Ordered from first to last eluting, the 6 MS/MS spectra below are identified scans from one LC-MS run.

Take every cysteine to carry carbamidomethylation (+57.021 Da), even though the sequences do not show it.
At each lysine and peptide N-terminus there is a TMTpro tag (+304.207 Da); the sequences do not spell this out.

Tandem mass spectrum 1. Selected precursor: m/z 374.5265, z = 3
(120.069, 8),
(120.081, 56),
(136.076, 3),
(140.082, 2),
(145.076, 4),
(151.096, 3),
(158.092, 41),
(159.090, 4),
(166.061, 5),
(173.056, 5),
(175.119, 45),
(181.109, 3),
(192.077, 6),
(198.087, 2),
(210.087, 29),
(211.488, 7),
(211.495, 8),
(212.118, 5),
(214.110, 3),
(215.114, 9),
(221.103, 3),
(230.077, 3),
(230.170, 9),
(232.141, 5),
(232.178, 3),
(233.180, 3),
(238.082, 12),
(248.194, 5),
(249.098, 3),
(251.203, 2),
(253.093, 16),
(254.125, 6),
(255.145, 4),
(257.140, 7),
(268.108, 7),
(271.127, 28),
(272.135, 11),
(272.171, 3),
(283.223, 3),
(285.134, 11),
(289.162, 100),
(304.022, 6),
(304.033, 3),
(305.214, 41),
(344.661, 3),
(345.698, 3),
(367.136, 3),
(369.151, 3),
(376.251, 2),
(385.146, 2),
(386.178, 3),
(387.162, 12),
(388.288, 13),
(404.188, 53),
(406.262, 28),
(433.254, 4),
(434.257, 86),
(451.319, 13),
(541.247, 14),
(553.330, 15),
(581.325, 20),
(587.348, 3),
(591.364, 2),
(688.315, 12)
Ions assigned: [(175.119, "y1"), (232.141, "y2"), (289.162, "y3"), (404.188, "y4"), (541.247, "y5"), (271.127, "y5²⁺"), (688.315, "y6"), (344.661, "y6²⁺"), (434.257, "b1"), (581.325, "b2"), (158.092, "y1-NH3"), (215.114, "y2-NH3"), (272.135, "y3-NH3"), (386.178, "y4-H2O"), (387.162, "y4-NH3"), (406.262, "a1"), (553.330, "a2"), (173.056, "int DG"), (230.077, "int DGG"), (253.093, "int HD"), (257.140, "int FH-CO"), (285.134, "int FH"), (367.136, "int HDGG"), (120.081, "F immonium"), (305.214, "intact tag")]
Ranked matches:
* EFHDGGR, probability 0.99
Calculated mass: 1120.5586 Da
Observed mass: 1120.558 Da

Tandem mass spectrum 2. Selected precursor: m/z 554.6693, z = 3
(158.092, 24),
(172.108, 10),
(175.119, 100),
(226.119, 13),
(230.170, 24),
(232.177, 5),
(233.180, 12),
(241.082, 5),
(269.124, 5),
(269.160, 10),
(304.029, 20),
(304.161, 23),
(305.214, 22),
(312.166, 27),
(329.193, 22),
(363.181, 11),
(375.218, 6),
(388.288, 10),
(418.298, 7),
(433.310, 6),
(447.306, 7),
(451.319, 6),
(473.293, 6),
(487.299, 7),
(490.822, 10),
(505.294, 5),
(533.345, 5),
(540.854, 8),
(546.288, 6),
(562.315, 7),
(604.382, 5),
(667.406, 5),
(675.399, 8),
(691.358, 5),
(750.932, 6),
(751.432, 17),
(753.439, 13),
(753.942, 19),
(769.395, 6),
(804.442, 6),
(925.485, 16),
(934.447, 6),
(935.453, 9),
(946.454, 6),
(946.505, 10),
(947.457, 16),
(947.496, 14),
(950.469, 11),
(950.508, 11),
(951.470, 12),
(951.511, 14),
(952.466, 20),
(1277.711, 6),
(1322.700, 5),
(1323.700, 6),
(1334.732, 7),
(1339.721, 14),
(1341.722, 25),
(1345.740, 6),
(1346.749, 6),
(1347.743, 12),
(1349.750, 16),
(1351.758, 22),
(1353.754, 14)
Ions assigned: [(175.119, "y1"), (329.193, "y3"), (769.395, "y7"), (925.485, "y9"), (447.306, "b3²⁺"), (490.822, "b4²⁺"), (667.406, "b7²⁺"), (158.092, "y1-NH3"), (312.166, "y3-NH3"), (305.214, "intact tag")]
Ranked matches:
* KGVSQPQPGR, probability 0.98
Calculated mass: 1660.9870 Da
Protein match: Transgelin-2 (Tagln2, Q5XFX0)
Species: Rattus norvegicus
Observed mass: 1660.986 Da

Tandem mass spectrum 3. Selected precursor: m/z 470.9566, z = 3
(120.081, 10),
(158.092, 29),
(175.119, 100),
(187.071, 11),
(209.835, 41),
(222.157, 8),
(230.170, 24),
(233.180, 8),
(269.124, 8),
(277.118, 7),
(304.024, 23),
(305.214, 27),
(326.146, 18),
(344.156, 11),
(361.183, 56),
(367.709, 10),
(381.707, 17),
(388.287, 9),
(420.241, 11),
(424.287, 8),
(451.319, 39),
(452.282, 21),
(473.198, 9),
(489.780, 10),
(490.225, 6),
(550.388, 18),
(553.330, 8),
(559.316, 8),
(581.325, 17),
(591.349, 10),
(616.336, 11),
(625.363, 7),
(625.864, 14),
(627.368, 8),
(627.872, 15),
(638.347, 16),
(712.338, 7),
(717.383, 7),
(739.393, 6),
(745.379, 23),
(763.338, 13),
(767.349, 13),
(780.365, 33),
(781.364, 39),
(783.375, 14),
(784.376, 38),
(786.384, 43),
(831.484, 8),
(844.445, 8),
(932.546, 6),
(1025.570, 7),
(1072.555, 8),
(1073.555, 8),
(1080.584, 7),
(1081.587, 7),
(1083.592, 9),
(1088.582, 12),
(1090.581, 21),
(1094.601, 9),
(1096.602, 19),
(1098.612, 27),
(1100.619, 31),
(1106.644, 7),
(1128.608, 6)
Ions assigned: [(451.319, "y1"), (550.388, "y2"), (420.241, "b1"), (381.707, "b4²⁺"), (559.316, "b2-NH3"), (616.336, "b3-NH3"), (745.379, "b4-NH3"), (844.445, "b5-NH3"), (305.214, "intact tag")]
Ranked matches:
* DRGEVVK, probability 0.90
Calculated mass: 1409.8488 Da
Protein match: medium-chain acyl-CoA ligase (Acsm1, A0A0G2K125)
Species: Rattus norvegicus
Observed mass: 1409.848 Da

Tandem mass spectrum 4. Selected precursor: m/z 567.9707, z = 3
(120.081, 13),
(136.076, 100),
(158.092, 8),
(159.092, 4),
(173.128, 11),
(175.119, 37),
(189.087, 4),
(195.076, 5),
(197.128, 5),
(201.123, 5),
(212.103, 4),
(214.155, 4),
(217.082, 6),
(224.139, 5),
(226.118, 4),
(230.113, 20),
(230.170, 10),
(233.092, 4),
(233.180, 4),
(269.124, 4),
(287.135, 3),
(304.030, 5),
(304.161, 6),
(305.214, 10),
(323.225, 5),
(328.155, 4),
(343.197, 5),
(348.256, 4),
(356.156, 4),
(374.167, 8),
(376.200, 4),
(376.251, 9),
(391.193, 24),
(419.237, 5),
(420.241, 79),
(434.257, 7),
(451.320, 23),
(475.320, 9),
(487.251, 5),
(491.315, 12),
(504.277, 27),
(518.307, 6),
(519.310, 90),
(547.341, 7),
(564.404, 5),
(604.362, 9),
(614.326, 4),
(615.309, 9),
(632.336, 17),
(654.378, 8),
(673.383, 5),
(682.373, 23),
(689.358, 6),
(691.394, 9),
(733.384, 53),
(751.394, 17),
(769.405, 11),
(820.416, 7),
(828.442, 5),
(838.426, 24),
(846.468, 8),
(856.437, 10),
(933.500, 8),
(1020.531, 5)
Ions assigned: [(175.119, "y1"), (304.161, "y2"), (391.193, "y3"), (504.277, "y4"), (632.336, "y5"), (733.384, "y6"), (846.468, "y7"), (933.500, "y8"), (1020.531, "y9"), (420.241, "b1"), (519.310, "b2"), (682.373, "b3"), (769.405, "b4"), (856.437, "b5"), (158.092, "y1-NH3"), (287.135, "y2-NH3"), (374.167, "y3-NH3"), (487.251, "y4-NH3"), (614.326, "y5-H2O"), (615.309, "y5-NH3"), (751.394, "b4-H2O"), (838.426, "b5-H2O"), (491.315, "a2"), (654.378, "a3"), (828.442, "a5"), (173.128, "int SI-CO"), (189.087, "int SE-CO"), (201.123, "int SI"), (212.103, "int TQ-H2O"), (217.082, "int SE"), (230.113, "int TQ"), (343.197, "int ITQ"), (136.076, "Y immonium"), (305.214, "intact tag")]
Ranked matches:
* DVYSSITQLSER, probability 0.99
Calculated mass: 1700.8906 Da
Observed mass: 1700.890 Da

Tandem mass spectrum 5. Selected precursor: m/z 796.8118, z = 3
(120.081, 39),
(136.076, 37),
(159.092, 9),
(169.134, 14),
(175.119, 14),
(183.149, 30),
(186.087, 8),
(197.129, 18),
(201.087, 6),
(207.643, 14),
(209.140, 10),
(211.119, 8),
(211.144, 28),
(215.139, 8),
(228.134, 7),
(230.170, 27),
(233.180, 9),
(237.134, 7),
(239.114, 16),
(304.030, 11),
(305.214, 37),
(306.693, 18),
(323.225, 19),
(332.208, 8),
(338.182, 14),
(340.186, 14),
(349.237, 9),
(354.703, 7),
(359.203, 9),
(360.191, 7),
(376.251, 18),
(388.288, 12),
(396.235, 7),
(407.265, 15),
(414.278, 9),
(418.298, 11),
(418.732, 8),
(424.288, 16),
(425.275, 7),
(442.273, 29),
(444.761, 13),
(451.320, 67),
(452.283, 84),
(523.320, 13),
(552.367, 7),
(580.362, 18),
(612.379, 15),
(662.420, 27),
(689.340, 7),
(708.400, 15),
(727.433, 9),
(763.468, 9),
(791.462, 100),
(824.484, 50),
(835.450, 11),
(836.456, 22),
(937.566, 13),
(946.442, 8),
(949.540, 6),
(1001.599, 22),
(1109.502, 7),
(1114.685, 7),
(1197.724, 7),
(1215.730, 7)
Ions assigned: [(451.320, "y1"), (580.362, "y2"), (727.433, "y3"), (824.484, "y4"), (937.566, "y5"), (452.283, "b1"), (662.420, "b3"), (791.462, "b4"), (1001.599, "b6"), (1114.685, "b7"), (1215.730, "b8"), (1197.724, "b8-H2O"), (424.288, "a1"), (763.468, "a4"), (183.149, "int PL-CO"), (197.129, "int IT-H2O"), (209.140, "int HV-CO"), (211.119, "int TH-CO"), (211.144, "int PL"), (215.139, "int IT"), (237.134, "int HV"), (239.114, "int TH"), (338.182, "int THV"), (340.186, "int PLE"), (425.275, "int PLIT"), (120.081, "F immonium"), (305.214, "intact tag")]
Ranked matches:
* FPLEPLITHVLPFEK, probability 0.99
Calculated mass: 2387.4114 Da
Observed mass: 2387.414 Da

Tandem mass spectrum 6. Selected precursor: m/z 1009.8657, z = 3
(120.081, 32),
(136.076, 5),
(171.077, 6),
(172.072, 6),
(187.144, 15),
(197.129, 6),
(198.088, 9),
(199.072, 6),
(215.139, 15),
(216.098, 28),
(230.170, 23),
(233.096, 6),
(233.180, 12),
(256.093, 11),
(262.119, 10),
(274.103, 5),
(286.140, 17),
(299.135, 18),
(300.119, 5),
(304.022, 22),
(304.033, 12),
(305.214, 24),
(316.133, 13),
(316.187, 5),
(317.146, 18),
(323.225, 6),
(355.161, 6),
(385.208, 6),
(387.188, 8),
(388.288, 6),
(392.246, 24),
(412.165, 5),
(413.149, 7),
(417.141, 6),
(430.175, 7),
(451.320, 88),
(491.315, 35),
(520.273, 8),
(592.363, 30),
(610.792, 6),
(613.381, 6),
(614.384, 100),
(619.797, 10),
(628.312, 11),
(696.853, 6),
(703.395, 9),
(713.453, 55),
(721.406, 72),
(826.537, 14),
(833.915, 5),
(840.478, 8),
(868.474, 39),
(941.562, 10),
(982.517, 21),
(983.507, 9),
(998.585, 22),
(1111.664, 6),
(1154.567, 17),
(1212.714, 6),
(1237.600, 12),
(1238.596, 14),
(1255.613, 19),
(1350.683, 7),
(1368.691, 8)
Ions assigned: [(451.320, "y1"), (614.384, "y2"), (713.453, "y3"), (826.537, "y4"), (941.562, "y5"), (998.585, "y6"), (1111.664, "y7"), (1212.714, "y8"), (392.246, "b1"), (491.315, "b2"), (592.363, "b3"), (721.406, "b4"), (868.474, "b5"), (982.517, "b6"), (1154.567, "b8"), (1255.613, "b9"), (1368.691, "b10"), (703.395, "b4-H2O"), (1237.600, "b9-H2O"), (1238.596, "b9-NH3"), (1350.683, "b10-H2O"), (840.478, "a5"), (172.072, "int NG"), (187.144, "int TI-CO"), (197.129, "int TI-H2O"), (198.088, "int TN-H2O"), (215.139, "int TI"), (216.098, "int TN"), (233.096, "int TM"), (256.093, "int GDT-H2O"), (262.119, "int FN"), (274.103, "int GDT"), (286.140, "int LGD"), (299.135, "int TNT-H2O"), (316.187, "int TIT"), (317.146, "int TNT"), (385.208, "int GDIV"), (387.188, "int GDTI"), (120.081, "F immonium"), (136.076, "Y immonium"), (305.214, "intact tag")]
Ranked matches:
* SVTEFNGDTITNTMTLGDIVYK, probability 0.99
Calculated mass: 3026.5767 Da
Protein match: Fatty acid-binding protein, liver (Fabp1, P02692)
Species: Rattus norvegicus
Observed mass: 3026.575 Da

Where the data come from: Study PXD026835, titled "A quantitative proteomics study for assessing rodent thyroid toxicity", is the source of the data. Sample origin: Rattus norvegicus. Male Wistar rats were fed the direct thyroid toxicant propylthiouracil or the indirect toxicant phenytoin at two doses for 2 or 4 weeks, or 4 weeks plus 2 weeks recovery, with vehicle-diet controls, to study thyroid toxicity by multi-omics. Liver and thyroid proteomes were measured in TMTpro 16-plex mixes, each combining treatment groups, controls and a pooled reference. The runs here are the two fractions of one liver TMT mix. Recorded for this sample: strain: Wistar (RjHan:WI), male; material: liver; fraction: 2. Protease used: trypsin. Acquired on Q Exactive HF with HCD.